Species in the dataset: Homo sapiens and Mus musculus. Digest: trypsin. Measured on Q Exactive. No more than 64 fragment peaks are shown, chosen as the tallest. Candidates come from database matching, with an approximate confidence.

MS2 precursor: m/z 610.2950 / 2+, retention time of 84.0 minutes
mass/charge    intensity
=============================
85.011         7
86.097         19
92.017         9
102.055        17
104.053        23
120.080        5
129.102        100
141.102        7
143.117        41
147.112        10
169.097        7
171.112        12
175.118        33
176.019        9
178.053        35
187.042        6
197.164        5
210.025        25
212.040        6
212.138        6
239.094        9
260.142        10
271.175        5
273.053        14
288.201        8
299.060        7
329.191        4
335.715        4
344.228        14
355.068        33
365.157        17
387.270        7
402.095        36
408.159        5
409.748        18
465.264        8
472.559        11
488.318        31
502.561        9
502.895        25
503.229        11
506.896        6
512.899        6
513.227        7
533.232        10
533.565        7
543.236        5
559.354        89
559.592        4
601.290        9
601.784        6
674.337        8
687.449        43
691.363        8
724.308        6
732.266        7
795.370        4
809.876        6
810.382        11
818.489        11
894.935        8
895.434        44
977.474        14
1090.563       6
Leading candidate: C[Pyro-carbamidomethyl]EEMKATVIR
Confidence in the match: 75%
Also possible: none
Peak assignments:
- 559.354: y5
- 687.449: y6
- 402.095: b3
- 175.118: y1
- 488.318: y4
- 104.053: imm(M)
- 86.097: imm(L/I)
- 409.748: y7²⁺
- 102.055: imm(E)
- 344.228: y6²⁺
- 273.053: b2
- 818.489: y7
- 601.290: parent-H2O²⁺
- 288.201: y2
- 465.264: y8-H2O²⁺
- 387.270: y3
- 732.266: b6
- 601.784: parent-NH3²⁺
- 408.159: b7-H2O²⁺
- 271.175: y2-NH3
- 335.715: y6-NH3²⁺